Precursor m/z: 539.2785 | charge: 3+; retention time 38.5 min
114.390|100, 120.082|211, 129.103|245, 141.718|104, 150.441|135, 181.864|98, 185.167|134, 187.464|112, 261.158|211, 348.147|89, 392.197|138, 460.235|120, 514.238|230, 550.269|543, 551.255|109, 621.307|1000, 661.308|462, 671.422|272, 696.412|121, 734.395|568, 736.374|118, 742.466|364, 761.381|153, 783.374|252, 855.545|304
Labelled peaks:
mz,ion
261.158,y3
392.197,y4
550.269,y6
621.307,y7
734.395,y8
783.374,b9
129.103,y1-H2O
Sequences that fit: {"GGNPSALDAVIASAMGGK": "90%"}
Modified residues: none | Monoisotopic mass: 1614.8036 Da | Mass error: +6.3 ppm | Matched intensity: 48% | Organism: Acididesulfobacillus acetoxydans | Precursor neutral mass: 1614.814 Da | Residues the ladder does not order: G1-A9, S13-A14, G16-K18

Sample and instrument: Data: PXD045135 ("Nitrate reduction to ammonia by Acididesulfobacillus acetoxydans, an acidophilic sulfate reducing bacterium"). Organism: Acididesulfobacillus acetoxydans. Recorded for this sample: strain: DSM 29876; material: cells; medium: anoxic basal medium with glycerol and yeast extract; time: mid-exponential phase; treatment: nitrate as electron acceptor (20 mM nitrate). Enzymatic digestion was performed using trypsin. How were the spectra acquired? On Orbitrap Exploris 480, using HCD.